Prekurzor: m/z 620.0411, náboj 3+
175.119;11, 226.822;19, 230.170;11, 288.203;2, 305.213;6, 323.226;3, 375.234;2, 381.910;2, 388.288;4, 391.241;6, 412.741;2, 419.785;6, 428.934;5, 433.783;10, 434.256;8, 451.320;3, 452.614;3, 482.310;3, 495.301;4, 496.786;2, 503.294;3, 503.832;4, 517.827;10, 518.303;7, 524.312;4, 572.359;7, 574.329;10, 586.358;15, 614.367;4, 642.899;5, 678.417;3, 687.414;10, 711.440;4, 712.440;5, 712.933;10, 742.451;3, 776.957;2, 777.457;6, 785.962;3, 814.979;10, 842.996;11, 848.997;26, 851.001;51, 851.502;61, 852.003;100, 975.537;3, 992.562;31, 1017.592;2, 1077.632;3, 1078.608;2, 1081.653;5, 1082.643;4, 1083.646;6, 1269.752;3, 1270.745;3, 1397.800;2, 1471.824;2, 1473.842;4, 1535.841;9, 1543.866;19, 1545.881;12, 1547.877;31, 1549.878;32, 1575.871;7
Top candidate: (tmtpro)-EK(tmtpro)PAHLAQSIR (confidence 0.99)
Monoisotopic mass: 1857.1082 Da
Cleavages seen: 10 of 10
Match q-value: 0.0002
Measured neutral mass: 1857.101 Da
Order taken from the database: none
Annotated peaks: y1 (175.12) | y2 (288.20) | y3 (375.23) | y4 (503.29) | y5 (574.33) | y6 (687.41) | y7++ (412.74) | y9 (992.56) | y9++ (496.79) | y10++ (712.93) | b1 (434.26) | b2++ (433.78) | b3++ (482.31) | b4++ (517.83) | b5++ (586.36) | b6++ (642.90) | b7++ (678.42) | b8++ (742.45) | b9++ (785.96) | y9-NH3 (975.54) | b9-H2O++ (776.96) | precursor-NH3+++ (614.37) | cleaved tag (305.21)

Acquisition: The proteins underwent trypsin digestion. Tandem mass spectra were obtained on Orbitrap Fusion Lumos.